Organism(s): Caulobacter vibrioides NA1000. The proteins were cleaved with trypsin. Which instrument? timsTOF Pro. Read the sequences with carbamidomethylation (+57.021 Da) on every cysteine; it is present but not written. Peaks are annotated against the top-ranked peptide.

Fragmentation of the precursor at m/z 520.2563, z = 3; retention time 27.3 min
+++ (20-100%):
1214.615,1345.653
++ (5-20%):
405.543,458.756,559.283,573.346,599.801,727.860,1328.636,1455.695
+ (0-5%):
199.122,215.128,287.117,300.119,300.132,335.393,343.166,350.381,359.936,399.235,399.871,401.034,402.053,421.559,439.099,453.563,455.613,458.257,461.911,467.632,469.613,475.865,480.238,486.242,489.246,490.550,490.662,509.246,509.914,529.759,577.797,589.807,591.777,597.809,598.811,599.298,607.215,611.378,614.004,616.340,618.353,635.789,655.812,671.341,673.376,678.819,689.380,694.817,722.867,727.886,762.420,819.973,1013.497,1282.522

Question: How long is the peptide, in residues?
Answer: It contains 13 residues.

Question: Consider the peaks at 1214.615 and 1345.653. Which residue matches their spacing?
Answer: The residue matching the gap of 131.038 is methionine (M), residue mass 131.040.

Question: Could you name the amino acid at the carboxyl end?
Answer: That is arginine (R).

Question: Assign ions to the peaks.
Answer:
300.119  internal-PSD
399.235  internal-ELR
405.543  y10^3
458.257  y7^2
559.283  y9^2
573.346  y4
598.811  y10-H2O^2
599.298  y10-NH3^2
671.341  y5-NH3
722.867  y12^2
1013.497  y8-NH3
1214.615  y10
1328.636  y11-NH3
1345.653  y11

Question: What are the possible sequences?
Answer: {"NVMPSDNIDELRR": "confident"}